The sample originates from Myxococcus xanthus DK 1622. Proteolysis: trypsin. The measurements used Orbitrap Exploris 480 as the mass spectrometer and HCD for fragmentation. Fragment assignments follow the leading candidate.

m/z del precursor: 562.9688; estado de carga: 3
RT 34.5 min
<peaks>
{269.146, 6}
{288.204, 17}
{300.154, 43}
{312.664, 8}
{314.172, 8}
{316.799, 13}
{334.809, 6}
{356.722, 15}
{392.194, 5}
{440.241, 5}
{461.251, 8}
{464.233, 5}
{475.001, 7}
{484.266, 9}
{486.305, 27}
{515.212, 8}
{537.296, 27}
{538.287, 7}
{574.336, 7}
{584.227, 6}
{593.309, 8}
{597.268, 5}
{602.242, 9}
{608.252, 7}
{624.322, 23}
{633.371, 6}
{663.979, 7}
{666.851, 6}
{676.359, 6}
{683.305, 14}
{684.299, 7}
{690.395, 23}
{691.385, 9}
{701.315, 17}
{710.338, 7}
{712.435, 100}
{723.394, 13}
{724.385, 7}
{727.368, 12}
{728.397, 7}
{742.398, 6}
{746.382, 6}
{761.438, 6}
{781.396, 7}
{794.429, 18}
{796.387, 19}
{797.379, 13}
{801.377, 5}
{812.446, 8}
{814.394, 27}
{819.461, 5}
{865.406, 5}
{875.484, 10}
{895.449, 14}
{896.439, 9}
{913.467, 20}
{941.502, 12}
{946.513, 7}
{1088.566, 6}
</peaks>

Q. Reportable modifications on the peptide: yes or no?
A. The answer is no.

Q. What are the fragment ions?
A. y(4)+ at 440.241 | y(5)+ at 537.296 | y(5)++ at 269.146 | y(6)+ at 624.322 | y(6)++ at 312.664 | y(7)+ at 723.394 | y(8)+ at 794.429 | y(9)+ at 941.502 | y(10)+ at 1088.566 | y(11)++ at 593.309 | y(12)++ at 666.851 | b(7)+ at 746.382

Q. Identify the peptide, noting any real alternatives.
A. GPSLFPFFAVSPGHAR (probable)

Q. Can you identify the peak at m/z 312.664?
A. The signal at m/z 312.664 is annotated y(6)++: the last 6 residues (SPGHAR), charge 2+.

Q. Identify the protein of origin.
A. Acetyltransferase, GNAT family (MXAN_1079, Q1DDD4), residues 209 to 224.